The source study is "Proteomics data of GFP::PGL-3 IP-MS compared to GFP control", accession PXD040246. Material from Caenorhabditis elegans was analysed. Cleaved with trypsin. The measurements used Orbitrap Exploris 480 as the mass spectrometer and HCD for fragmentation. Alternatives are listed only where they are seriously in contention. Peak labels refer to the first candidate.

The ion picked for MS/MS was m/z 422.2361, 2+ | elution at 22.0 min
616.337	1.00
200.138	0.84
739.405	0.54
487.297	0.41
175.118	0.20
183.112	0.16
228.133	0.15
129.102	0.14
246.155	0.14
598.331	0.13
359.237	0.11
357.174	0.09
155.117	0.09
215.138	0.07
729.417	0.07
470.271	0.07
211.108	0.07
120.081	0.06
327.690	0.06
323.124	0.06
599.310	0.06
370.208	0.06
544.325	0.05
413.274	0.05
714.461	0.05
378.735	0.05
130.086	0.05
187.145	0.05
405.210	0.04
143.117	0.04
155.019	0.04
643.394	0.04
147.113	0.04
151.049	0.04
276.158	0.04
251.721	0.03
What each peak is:
ion	m/z
y1	175.118
y2	246.155
y3	359.237
y4	487.297
y5	616.337
y6	729.417
b2	228.133
b3	357.174
y4-NH3	470.271
y5-H2O	598.331
y5-NH3	599.310
b2-NH3	211.108
a2	200.138
Leading candidate: NLEQLAR (0.98)
Modified residues: none | Mass error: -4.0 ppm | Share of listed intensity explained: 64% | Measured neutral mass: 842.458 Da | Order taken from the database: none